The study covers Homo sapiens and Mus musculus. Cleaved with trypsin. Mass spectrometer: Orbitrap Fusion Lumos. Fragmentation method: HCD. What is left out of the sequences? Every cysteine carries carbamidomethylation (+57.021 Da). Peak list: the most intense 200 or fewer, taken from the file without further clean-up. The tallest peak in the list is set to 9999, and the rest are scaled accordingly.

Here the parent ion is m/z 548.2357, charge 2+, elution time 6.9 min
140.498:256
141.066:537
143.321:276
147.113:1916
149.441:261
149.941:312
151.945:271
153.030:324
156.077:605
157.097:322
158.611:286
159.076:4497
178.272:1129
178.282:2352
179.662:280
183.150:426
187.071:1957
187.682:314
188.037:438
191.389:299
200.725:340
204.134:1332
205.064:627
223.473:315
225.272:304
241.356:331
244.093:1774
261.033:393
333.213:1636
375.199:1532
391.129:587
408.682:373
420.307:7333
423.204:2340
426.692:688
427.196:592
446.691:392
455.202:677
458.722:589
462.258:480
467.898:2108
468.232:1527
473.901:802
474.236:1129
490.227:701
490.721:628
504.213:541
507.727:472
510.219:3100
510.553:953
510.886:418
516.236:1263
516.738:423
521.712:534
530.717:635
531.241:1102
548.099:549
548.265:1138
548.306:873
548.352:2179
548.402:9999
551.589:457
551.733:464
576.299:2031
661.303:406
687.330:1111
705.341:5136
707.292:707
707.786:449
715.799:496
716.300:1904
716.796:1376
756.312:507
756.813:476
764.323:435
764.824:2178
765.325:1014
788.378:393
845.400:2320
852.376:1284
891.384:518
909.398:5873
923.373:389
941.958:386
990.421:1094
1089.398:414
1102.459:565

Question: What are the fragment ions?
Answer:
y1 147.113
a2 159.076
b2 187.071
b3 244.093
y3 333.213
b4 391.129
y8-64^2 423.204
y7^2 426.692
y7^2 13C 427.196
y8-17^2 446.691
y8^2 455.202
y9-64^2 458.722
y4 462.258
y9^2 490.721
p-64^2 516.236
p-64^2 13C 516.738
y5 576.299
y6-18 687.330
y6 705.341
y7-64 788.378
y8-64 845.400
y7 852.376
y8-18 891.384
y8 909.398

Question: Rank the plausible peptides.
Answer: DAGM(ox)ENESVK [very high]